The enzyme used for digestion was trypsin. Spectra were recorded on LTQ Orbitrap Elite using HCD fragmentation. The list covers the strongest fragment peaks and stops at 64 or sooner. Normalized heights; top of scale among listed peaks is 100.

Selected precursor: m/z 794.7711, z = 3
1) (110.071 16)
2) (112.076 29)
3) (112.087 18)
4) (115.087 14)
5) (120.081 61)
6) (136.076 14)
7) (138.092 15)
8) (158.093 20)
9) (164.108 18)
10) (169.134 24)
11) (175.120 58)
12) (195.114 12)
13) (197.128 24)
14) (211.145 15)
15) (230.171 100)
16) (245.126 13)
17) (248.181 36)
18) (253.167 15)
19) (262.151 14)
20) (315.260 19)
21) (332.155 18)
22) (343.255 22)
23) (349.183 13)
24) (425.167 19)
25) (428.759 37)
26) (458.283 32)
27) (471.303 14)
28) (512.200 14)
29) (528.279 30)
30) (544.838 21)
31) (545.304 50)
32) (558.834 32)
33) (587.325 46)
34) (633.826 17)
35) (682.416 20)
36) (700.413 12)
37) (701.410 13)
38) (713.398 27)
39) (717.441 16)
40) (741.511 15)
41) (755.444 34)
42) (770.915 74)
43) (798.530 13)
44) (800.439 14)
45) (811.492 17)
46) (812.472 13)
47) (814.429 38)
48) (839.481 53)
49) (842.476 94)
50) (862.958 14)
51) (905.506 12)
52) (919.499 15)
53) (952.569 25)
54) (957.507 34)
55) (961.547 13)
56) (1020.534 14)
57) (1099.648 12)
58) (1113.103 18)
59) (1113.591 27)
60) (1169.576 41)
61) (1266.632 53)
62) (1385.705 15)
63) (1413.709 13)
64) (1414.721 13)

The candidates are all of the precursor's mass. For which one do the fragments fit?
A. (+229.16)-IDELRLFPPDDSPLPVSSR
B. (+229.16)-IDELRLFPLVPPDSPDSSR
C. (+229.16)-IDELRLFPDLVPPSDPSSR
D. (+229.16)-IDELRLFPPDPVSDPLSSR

Selected: A, (+229.16)-IDELRLFPPDDSPLPVSSR.

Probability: 99%
Fragment annotation:
| m/z | ion |
|---|---|
| 112.087 | immonium R-NH3 |
| 120.081 | immonium F |
| 158.093 | y1-NH3+ |
| 169.134 | int PV-CO |
| 175.120 | y1+ |
| 195.114 | int PP |
| 197.128 | int PV |
| 211.145 | int PL |
| 230.171 | tag ion |
| 245.126 | y2-NH3+ |
| 262.151 | y2+ |
| 315.260 | a1+ |
| 332.155 | y3-NH3+ |
| 343.255 | b1+ |
| 349.183 | y3+ |
| 425.167 | int PPDD |
| 428.759 | b5++ |
| 458.283 | b2+ |
| 512.200 | int PPDDS |
| 528.279 | y5-NH3+ |
| 545.304 | y5+ |
| 558.834 | b7++ |
| 587.325 | b3+ |
| 633.826 | y12++ |
| 700.413 | b4+ |
| 713.398 | b10++ |
| 755.444 | y7+ |
| 770.915 | b11++ |
| 814.429 | b12++ |
| 839.481 | b5-NH3+ |
| 842.476 | y8+ |
| 862.958 | b13++ |
| 919.499 | b14++ |
| 952.569 | b6-NH3+ |
| 957.507 | y9+ |
| 1020.534 | y18++ |
| 1099.648 | b7-NH3+ |
| 1169.576 | y11+ |
| 1266.632 | y12+ |
| 1413.709 | y13+ |
| 1414.721 | y13+ isotope |